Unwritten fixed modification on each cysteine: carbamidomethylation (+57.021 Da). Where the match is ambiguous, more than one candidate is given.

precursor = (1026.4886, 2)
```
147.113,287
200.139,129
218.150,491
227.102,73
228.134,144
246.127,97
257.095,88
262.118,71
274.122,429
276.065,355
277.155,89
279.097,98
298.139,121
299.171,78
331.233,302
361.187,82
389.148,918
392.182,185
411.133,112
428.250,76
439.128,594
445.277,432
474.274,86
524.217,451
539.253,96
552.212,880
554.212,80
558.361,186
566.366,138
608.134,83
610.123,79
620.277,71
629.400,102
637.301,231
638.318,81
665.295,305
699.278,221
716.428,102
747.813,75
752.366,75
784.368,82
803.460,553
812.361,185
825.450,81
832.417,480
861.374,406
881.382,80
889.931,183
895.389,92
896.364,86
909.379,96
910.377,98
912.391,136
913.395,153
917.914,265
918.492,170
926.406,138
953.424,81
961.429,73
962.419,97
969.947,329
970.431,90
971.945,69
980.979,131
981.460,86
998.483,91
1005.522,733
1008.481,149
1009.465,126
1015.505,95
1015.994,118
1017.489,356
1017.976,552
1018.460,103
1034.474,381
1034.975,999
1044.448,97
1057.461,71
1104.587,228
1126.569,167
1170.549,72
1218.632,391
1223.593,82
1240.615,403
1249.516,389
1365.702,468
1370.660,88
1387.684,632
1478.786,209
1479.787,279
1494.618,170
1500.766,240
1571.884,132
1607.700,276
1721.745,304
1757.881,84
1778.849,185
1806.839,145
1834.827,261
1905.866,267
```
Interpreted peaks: no ion series assigned
Top hit: none found
Neutral mass: 2050.963 Da

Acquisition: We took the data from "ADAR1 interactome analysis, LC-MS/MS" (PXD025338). Species of origin: Homo sapiens. Sample conditions: strain: HEK-293T; material: cells. enzyme=trypsin. Fragmentation was carried out by HCD, with Q Exactive as the instrument.